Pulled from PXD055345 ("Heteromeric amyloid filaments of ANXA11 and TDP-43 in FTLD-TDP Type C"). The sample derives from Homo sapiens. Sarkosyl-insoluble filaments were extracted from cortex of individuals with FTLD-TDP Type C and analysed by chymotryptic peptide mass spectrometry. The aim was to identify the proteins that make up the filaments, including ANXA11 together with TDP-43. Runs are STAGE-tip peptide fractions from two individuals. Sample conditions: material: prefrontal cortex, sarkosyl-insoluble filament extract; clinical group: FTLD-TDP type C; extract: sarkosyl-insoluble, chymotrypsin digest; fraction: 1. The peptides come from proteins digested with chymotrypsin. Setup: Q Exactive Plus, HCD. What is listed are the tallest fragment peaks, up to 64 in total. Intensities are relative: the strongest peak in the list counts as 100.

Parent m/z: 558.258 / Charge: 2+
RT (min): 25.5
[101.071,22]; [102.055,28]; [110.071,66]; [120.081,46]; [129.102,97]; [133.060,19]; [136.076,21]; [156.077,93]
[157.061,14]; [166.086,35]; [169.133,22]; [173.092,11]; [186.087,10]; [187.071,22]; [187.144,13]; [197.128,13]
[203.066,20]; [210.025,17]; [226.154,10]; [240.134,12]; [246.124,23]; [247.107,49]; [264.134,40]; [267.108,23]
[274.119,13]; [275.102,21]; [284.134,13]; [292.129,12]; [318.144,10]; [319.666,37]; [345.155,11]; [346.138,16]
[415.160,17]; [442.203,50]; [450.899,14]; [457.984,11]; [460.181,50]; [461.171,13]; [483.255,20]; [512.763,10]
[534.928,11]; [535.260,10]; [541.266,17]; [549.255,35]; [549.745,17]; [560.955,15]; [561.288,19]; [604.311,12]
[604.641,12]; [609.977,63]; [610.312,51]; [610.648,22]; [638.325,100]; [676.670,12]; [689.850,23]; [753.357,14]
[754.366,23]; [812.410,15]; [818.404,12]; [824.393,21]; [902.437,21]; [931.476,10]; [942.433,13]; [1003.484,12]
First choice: QYADPVSAQH - 99%
Formula: C48H70N14O17
Theoretical neutral mass: 1114.5043 Da
Matched intensity: 49%
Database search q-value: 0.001
Measured neutral mass: 1114.501 Da
Specificity: one end was not made by the enzyme
Assigned peaks: 101.07 = a1, 110.07 = imm. H, 136.08 = imm. Y, 156.08 = y1, 169.13 = internal PV-CO, 187.07 = internal AD, 197.13 = internal PV, 264.13 = a2, 267.11 = y2-NH3, 274.12 = b2-H2O, 275.10 = b2-NH3, 284.13 = y2, 292.13 = b2, 319.67 = y6^2, 345.16 = b3-H2O, 346.14 = b3-NH3, 442.20 = y4, 460.18 = b4-H2O, 483.26 = internal PVSAQ, 541.27 = y5, 549.26 = p-H2O^2, 549.75 = p-NH3^2, 638.33 = y6, 753.36 = y7, 824.39 = y8, 942.43 = b9-H2O